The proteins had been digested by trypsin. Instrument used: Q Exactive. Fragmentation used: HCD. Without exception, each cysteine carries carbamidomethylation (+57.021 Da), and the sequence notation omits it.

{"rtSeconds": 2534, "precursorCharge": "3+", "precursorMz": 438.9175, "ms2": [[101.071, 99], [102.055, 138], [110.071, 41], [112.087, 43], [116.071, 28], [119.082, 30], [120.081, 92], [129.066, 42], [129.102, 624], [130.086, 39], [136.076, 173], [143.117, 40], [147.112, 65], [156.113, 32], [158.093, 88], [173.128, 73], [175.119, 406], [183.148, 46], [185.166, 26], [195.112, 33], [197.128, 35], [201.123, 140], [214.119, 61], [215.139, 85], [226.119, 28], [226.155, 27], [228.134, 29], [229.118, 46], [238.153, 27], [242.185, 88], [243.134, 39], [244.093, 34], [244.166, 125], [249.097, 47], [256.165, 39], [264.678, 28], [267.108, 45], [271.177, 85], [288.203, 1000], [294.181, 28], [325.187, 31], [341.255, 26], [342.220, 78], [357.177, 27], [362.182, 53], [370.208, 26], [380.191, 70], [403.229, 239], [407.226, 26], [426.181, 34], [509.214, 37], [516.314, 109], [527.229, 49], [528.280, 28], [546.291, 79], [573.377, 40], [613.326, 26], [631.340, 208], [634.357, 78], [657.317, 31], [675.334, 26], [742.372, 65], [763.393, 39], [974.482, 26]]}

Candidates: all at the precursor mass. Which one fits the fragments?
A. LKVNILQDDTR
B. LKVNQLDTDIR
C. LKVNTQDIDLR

Answer: C

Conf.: high, 99%
Fragment matches: 101.071 [Imm-Q], 112.087 [Imm-R-17], 158.093 [y(1)-17], 175.119 [y(1)], 201.123 [DI-28 internal], 214.119 [VN internal], 229.118 [DI internal], 242.185 [b(2)], 244.093 [QD internal], 271.177 [y(2)-17], 288.203 [y(2)], 341.255 [b(3)], 357.177 [QDI internal], 403.229 [y(3)], 516.314 [y(4)], 528.280 [y(9)-18(2+)], 613.326 [y(5)-18], 631.340 [y(5)], 742.372 [y(6)-17], 974.482 [y(8)]